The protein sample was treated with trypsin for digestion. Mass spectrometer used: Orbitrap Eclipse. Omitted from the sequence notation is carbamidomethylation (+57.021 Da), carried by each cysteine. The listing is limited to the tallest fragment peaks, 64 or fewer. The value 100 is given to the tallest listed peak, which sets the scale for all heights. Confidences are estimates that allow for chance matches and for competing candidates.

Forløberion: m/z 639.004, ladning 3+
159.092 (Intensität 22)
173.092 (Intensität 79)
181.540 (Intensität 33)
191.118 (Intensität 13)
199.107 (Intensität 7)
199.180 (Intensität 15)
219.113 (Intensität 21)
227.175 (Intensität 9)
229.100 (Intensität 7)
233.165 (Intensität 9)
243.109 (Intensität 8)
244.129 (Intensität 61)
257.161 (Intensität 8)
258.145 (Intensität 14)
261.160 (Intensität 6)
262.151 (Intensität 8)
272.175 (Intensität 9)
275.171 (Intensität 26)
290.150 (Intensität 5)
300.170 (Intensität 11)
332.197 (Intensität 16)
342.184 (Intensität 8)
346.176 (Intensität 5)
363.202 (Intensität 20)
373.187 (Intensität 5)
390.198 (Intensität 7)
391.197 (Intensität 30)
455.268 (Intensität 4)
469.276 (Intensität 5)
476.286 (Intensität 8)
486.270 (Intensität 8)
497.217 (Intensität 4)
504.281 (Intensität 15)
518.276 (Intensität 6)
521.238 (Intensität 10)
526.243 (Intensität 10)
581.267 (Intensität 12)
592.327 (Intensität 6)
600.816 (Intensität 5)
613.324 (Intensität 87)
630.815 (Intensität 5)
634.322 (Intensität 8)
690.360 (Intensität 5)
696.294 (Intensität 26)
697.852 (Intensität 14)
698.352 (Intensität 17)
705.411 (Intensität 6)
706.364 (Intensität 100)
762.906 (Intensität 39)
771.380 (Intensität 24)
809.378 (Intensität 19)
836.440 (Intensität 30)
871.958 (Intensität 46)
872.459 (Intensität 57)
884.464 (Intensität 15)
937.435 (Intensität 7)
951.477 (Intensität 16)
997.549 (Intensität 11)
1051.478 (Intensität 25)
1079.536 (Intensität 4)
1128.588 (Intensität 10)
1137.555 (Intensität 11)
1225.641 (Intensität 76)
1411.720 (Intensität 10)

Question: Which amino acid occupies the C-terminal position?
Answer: Lysine, written K.

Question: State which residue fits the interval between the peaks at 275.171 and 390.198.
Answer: gap=115.027; residue=aspartate (D); residue mass=115.027

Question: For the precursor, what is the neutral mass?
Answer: Take the m/z, subtract 1.00728, multiply what remains by 3, and you get 1913.990 Da.

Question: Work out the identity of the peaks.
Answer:
706.364 → y11++
613.324 → y10++
173.092 → b2+
1225.641 → y10+
244.129 → b3+
872.459 → y14++ 13C
871.958 → y14++
762.906 → y12++
391.197 → b4+
836.440 → y13++
275.171 → y2+
771.380 → y6+
159.092 → imm W
219.113 → internal AF
363.202 → a4+
698.352 → y11-NH3++ 13C
332.197 → internal AFI
504.281 → b5+
199.180 → internal LI-CO
884.464 → y7+
697.852 → y11-NH3++
258.145 → y2-NH3+
191.118 → internal AF-CO
997.549 → y8+
300.170 → internal IW
1128.588 → y9+
1411.720 → y11+
521.238 → y4+
233.165 → internal FI-CO
272.175 → internal IW-CO
227.175 → internal LI
342.184 → internal PML
257.161 → y2-H2O+
634.322 → y5+
476.286 → a5+
486.270 → b5-H2O+
229.100 → internal PM
390.198 → y3+
705.411 → internal PMLIHI
518.276 → internal AFIW
261.160 → internal FI
592.327 → internal PMLIH
690.360 → b6+
290.150 → internal AAF
373.187 → b4-H2O+
455.268 → internal PMLI
497.217 → internal HIMD

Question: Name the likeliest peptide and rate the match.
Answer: TAAFIWPMLIHIMDQK, probability 0.99

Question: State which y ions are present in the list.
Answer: y2, y3, y4, y5, y6, y7, y8, y9, y10, y11, y12, y13 and y14.